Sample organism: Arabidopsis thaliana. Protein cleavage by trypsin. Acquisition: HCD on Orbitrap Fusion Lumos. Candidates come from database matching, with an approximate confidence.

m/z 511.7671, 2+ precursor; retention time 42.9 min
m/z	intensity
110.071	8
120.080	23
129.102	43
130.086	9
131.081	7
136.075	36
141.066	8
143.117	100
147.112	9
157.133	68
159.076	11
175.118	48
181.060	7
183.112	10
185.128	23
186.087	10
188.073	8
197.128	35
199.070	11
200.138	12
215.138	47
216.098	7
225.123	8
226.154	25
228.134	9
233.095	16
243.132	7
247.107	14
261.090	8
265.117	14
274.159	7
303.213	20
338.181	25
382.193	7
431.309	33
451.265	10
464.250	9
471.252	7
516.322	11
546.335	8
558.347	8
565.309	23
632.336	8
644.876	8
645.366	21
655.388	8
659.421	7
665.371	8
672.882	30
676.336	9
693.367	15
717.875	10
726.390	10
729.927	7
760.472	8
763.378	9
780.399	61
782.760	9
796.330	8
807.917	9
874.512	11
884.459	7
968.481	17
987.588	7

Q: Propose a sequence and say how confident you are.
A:
* ELSQNLYR - secure

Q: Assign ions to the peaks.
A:
- y6, 780.399
- y1, 175.118
- a2, 215.138
- imm(Y), 136.075
- y2, 338.181
- y4, 565.309
- y5, 693.367
- y3, 451.265
- y5-NH3, 676.336
- y6-NH3, 763.378
- b2-H2O, 225.123
- y6-NH3++, 382.193
- b2, 243.132

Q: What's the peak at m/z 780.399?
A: The ion y6 accounts for m/z 780.399: the last 6 residues (SQNLYR), charge 1+.

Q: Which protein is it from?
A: Uncharacterized protein (AXX17_At4g18860, A0A178V2Y5), residues 202 to 209; the same sequence is also encoded elsewhere (other genes: 3).

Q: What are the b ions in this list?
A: b2.